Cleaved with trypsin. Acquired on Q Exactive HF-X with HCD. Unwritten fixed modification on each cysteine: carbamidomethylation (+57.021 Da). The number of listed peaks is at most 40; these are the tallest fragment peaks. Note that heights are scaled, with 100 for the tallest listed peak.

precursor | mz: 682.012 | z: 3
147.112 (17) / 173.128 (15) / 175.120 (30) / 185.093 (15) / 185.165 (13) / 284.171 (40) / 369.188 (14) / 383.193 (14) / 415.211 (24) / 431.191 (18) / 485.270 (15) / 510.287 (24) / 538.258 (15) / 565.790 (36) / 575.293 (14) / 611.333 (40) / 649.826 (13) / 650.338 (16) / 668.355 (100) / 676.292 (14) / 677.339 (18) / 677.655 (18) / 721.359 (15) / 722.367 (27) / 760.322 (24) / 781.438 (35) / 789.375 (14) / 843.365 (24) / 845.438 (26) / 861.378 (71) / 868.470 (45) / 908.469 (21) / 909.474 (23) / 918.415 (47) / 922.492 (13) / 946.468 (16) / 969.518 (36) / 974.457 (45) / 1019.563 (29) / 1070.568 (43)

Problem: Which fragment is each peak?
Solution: y1 = 147.112 | y2 = 284.171 | y3 = 415.211 | y5 = 611.333 | y6 = 668.355 | y7 = 781.438 | y8 = 868.470 | y9 = 969.518 | y10 = 1070.568 | b5 = 485.270 | b7 = 760.322 | b8 = 861.378 | b8++ = 431.191 | b9 = 974.457 | b10++ = 538.258 | b8-H2O = 843.365 | a9 = 946.468

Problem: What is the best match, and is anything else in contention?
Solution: KAVDACDTLTTSLGPVMHK
Confidence: firm